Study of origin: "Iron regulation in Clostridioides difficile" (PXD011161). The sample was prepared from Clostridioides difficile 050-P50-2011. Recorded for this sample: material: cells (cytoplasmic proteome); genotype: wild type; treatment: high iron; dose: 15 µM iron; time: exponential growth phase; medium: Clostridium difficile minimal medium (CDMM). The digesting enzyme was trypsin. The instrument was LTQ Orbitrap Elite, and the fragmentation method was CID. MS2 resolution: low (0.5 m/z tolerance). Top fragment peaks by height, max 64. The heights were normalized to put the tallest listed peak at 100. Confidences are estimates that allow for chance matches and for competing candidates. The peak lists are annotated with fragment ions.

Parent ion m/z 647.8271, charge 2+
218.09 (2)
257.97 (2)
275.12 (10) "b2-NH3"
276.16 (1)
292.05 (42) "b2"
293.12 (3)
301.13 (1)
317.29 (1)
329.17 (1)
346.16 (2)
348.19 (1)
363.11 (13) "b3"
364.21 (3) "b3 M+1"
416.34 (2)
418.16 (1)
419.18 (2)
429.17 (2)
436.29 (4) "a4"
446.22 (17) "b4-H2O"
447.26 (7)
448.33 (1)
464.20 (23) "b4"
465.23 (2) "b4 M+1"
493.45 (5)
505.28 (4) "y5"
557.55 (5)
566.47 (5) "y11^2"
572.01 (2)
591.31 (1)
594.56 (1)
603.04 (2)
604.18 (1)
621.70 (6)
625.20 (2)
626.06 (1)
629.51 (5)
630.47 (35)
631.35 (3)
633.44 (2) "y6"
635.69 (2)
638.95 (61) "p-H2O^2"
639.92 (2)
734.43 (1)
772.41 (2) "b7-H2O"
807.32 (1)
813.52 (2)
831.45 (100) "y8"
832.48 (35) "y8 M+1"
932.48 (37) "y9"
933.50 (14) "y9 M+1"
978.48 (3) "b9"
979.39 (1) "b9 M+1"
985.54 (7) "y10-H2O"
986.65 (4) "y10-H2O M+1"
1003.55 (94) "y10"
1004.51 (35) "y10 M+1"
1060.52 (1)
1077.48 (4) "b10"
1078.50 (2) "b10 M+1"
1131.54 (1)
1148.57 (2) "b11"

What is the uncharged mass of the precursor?
The value is 1293.640 Da, the product of (m/z − 1.00728) and 2.

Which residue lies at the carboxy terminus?
Lysine, written K.

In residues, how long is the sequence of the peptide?
Length: 12 residues.

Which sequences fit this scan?
YQATPTQGMVAK - 0.99

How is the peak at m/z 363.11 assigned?
m/z 363.11 = b3; the first 3 residues (YQA), charge 1+.

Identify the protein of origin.
Phosphoribosylformylglycinamidine synthase (purL, A0AAX3H3P0), residues 690 to 701; the same sequence is also encoded elsewhere (other genes: 2).

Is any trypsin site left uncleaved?
Missed sites: 0.

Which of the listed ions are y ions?
y5, y6, y8, y9, y10 and y11.